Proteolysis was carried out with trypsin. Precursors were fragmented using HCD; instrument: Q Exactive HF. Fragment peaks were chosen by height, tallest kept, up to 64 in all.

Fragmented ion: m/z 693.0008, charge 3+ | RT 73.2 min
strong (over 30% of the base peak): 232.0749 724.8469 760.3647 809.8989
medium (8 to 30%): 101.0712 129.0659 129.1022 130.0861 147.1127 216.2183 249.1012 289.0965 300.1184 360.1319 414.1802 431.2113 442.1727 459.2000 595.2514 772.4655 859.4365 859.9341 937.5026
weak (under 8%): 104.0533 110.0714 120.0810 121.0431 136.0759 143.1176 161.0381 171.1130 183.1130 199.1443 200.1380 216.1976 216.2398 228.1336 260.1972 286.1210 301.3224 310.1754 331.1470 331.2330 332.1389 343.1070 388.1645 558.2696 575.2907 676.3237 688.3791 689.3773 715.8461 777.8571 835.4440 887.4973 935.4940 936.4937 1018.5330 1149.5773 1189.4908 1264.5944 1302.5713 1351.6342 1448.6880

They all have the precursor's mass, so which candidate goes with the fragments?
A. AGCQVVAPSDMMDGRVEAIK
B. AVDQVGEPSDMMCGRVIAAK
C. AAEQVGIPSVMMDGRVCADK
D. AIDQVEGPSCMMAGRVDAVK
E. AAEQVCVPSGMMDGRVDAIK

AGCQVVAPSDMMDGRVEAIK, listed as A.

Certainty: confident, 99%
Fragment matches: y1 = 147.1127, y2 = 260.1972, y3 = 331.2330, y7 = 772.4655, y8 = 887.4973, y9 = 1018.5330, y10 = 1149.5773, y10^2+ = 575.2907, y11 = 1264.5944, y12 = 1351.6342, y12^2+ = 676.3237, y13 = 1448.6880, y13^2+ = 724.8469, y14^2+ = 760.3647, y15^2+ = 809.8989, y16^2+ = 859.4365, b2 = 129.0659, b3 = 232.0749, b4 = 360.1319, b5 = 459.2000, b6 = 558.2696, y1-18 = 129.1022, y1-17 = 130.0861, y13-18^2+ = 715.8461, b4-17 = 343.1070, b5-17 = 442.1727, a2 = 101.0712, a4 = 332.1389, int(VA-28) = 143.1176, int(GC) = 161.0381, int(VA) = 171.1130, int(VV) = 199.1443, int(QV-28) = 200.1380, int(QV) = 228.1336, int(GCQ) = 289.0965, int(PSD) = 300.1184, int(GCQV) = 388.1645, immonium M = 104.0533, y16^2+ isotope = 859.9341